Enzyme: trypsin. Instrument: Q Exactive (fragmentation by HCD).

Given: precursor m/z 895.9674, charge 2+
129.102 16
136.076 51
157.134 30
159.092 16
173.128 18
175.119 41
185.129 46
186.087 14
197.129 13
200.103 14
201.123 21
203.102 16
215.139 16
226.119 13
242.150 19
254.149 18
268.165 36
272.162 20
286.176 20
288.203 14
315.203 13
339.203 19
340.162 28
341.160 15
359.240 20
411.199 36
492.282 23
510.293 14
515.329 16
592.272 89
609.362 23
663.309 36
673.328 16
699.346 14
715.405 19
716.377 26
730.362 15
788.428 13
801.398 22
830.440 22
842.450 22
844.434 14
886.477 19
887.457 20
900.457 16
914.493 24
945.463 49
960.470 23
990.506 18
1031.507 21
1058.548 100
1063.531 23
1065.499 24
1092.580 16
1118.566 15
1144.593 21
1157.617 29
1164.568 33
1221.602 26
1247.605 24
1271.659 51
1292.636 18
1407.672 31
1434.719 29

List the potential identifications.
IATAYNVLDDAEGVALR
Estimated probability: 0.99

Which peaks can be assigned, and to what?
ion	m/z
imm(Y)	136.08
a2	157.13
y1	175.12
b2	185.13
b3-18	268.17
b3	286.18
y2	288.20
b4-18	339.20
y3	359.24
y5	515.33
y7	715.41
y8	830.44
precursor-17^2	887.46
y9	945.46
y10	1058.55
y11	1157.62
y12	1271.66
y13	1434.72

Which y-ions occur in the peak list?
y1, y2, y3, y5, y7, y8, y9, y10, y11, y12 and y13.

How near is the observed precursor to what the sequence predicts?
The error is -0.4 ppm, given a calculated m/z of 895.9678.

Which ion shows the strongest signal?
The ion observed at m/z 1058.548 is y10. It represents the last 10 residues (LDDAEGVALR), charge 1+.

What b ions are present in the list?
b2 and b3.